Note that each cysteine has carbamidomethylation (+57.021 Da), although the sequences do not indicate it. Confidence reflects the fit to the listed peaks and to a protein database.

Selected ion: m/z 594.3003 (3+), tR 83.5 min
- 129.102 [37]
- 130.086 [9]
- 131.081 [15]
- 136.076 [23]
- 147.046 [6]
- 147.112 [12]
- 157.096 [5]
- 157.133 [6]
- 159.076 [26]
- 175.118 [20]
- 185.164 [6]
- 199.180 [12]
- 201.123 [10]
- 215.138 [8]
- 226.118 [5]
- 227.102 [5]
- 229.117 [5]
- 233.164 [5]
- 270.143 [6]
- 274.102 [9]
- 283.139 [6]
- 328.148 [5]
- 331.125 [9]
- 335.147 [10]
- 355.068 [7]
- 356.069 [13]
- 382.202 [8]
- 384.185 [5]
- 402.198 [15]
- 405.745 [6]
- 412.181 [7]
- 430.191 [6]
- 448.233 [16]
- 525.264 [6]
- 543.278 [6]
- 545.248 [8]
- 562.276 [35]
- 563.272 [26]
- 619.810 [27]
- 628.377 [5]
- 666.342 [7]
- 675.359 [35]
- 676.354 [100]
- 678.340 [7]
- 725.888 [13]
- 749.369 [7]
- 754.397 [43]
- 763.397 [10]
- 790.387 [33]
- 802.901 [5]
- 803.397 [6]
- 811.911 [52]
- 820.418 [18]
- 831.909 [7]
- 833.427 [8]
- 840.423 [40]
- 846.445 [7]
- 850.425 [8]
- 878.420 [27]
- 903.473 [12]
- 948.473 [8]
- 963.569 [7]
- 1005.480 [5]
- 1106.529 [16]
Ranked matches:
- TGDGVLIAEIDLNLCR plus a sodium ion in place of a proton (+21.982 Da), site not determined (prob. 0.90)
Assigned peaks: 129.102 (internal-GV-CO) | 131.081 (a2+) | 157.096 (internal-GV) | 159.076 (b2+) | 175.118 (y1+) | 201.123 (internal-ID-CO) | 229.117 (internal-ID) | 274.102 (b3+) | 331.125 (b4+) | 335.147 (y2+) | 402.198 (a5+) | 412.181 (b5-H2O+) | 430.191 (b5+) | 448.233 (y3+) | 525.264 (b6-H2O+) | 543.278 (b6+) | 545.248 (y4-NH3+) | 562.276 (y4+) | 563.272 (y9++) | 619.810 (y10++) | 675.359 (y5+) | 676.354 (y11++) | 725.888 (y12++) | 754.397 (y13++) | 790.387 (y6+) | 802.901 (y14-H2O++) | 803.397 (y14-NH3++) | 811.911 (y14++) | 831.909 (y15-NH3++) | 840.423 (y15++) | 850.425 (a9+) | 878.420 (b9+) | 903.473 (y7+) | 1106.529 (b11+)

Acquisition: Biological source: Nasonia vitripennis. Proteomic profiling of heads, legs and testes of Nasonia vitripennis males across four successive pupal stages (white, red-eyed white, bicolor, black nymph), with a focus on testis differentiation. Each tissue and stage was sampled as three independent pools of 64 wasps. The sample was digested using trypsin. For these measurements the instrument was Q Exactive HF.